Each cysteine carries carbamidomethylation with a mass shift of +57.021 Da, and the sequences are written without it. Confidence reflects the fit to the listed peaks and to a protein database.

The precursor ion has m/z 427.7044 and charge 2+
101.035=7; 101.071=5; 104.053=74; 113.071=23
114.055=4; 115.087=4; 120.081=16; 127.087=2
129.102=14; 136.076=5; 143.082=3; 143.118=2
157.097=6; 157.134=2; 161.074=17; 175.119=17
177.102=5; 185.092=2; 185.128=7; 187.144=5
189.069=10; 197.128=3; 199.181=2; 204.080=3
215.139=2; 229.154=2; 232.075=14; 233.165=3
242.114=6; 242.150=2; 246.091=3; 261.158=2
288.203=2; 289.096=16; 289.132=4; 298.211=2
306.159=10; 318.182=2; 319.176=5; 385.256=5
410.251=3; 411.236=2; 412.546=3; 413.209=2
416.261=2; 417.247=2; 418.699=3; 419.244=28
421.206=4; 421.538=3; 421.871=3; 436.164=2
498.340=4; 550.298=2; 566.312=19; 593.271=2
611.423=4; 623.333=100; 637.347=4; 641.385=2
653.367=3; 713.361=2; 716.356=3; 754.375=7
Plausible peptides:
- [Carbamyl]-GMGFLMR: 0.99
Molecular formula: C36H59N11O9S2; Precursor mass error: +0.4 ppm; Backbone bonds with an ion: 6 of 6; Precursor neutral mass: 853.394 Da; Stretches of unproven order: none
Peak annotations:
101.035=7 = b1; 101.071=5 = ?; 104.053=74 = imm(M); 113.071=23 = ?
114.055=4 = ?; 115.087=4 = ?; 120.081=16 = imm(F); 127.087=2 = ?
129.102=14 = ?; 136.076=5 = ?; 143.082=3 = ?; 143.118=2 = ?
157.097=6 = ?; 157.134=2 = ?; 161.074=17 = internal-MG-CO; 175.119=17 = y1
177.102=5 = ?; 185.092=2 = ?; 185.128=7 = ?; 187.144=5 = ?
189.069=10 = internal-MG; 197.128=3 = ?; 199.181=2 = ?; 204.080=3 = a2
215.139=2 = ?; 229.154=2 = ?; 232.075=14 = b2; 233.165=3 = internal-FL-CO
242.114=6 = ?; 242.150=2 = ?; 246.091=3 = ?; 261.158=2 = internal-FL
288.203=2 = ?; 289.096=16 = b3; 289.132=4 = y2-NH3; 298.211=2 = ?
306.159=10 = y2; 318.182=2 = internal-GFL; 319.176=5 = ?; 385.256=5 = ?
410.251=3 = ?; 411.236=2 = ?; 412.546=3 = ?; 413.209=2 = ?
416.261=2 = ?; 417.247=2 = ?; 418.699=3 = precursor-H2O++; 419.244=28 = y3
421.206=4 = ?; 421.538=3 = ?; 421.871=3 = ?; 436.164=2 = b4
498.340=4 = ?; 550.298=2 = ?; 566.312=19 = y4; 593.271=2 = ?
611.423=4 = ?; 623.333=100 = y5; 637.347=4 = ?; 641.385=2 = ?
653.367=3 = ?; 713.361=2 = ?; 716.356=3 = ?; 754.375=7 = y6

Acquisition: Sample organism: Homo sapiens. Experimental condition: material: cells; strain: 143B.TK- and its rho0 derivative (mixed); method: SILAC labelling, Q Exactive; silac mix: rho0 cells versus parental 143B.TK- cells. Proteins were digested with trypsin. MS/MS fragmentation: HCD.